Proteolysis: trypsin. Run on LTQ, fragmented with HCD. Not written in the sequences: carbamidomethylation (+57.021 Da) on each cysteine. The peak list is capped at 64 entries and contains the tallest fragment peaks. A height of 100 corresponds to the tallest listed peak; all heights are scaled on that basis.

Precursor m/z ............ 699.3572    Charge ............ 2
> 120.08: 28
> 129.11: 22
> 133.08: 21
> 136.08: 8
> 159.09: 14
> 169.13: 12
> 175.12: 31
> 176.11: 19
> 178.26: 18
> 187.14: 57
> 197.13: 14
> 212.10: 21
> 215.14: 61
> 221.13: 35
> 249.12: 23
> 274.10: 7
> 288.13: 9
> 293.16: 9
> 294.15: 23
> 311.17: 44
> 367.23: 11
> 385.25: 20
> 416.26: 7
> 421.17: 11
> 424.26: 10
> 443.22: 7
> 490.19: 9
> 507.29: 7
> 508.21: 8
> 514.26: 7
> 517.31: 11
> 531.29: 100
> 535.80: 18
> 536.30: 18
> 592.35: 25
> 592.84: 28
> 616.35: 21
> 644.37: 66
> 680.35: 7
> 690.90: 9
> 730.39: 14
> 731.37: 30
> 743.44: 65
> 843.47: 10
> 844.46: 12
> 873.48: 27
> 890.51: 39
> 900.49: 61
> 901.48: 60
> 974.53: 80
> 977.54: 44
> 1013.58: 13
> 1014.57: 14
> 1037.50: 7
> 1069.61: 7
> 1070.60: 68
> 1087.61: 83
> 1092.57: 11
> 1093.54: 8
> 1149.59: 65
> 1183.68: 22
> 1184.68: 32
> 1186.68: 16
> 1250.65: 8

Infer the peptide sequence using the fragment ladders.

Precursor at m/z 699.3572 and 2+, hence neutral mass 1396.700 Da.

y series from the C-terminal end, starting value H2O + H+ (19.018):
y1 175.12: +156.10 = R
y 531.29: +356.17 = a gap of unknown composition
y 644.37: +113.08 = L/I
y 743.44: +99.07 = V
y 890.51: +147.07 = F
y 977.54: +87.03 = S
y 1092.57: +115.03 = D
y 1149.59: +57.02 = G
y 1250.65: +101.06 = T
Step from the last y ion to MH+: 147.06 = F

b series, N-terminal end first, starting from the mass of a proton (1.007):
b2 249.12: +248.11 = possibly F + T
b4 421.17: +172.05 = possibly D + G
b5 508.21: +87.04 = S

The steps fix FTGDSFVL(356.17 Da)R, where a mass stands for residues that they leave open. L = Leu or Ile.

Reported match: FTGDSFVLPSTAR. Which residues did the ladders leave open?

356.17 Da is PSTA, whose residues add up to 356.170.
Whole peptide: calculated 1396.699 Da, measured 1396.700.

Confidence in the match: 0.99
Interpreted peaks: 120.08 is imm. F | 175.12 is y1 | 221.13 is a2 | 249.12 is b2 | 274.10 is int. TGD | 288.13 is b3-H2O | 421.17 is b4 | 490.19 is b5-H2O | 508.21 is b5 | 514.26 is y5-NH3 | 531.29 is y5 | 644.37 is y6 | 743.44 is y7 | 873.48 is y8-NH3 | 890.51 is y8 | 977.54 is y9 | 1092.57 is y10 | 1149.59 is y11 | 1250.65 is y12
Probably co-isolated: NPVLTENLTGLAR (2+), giving 212.10 is b2 | 311.17 is b3 | 416.26 is y4 | 424.26 is b4 | 517.31 is y5 | 974.53 is y9 | 1087.61 is y10 | 1186.68 is y11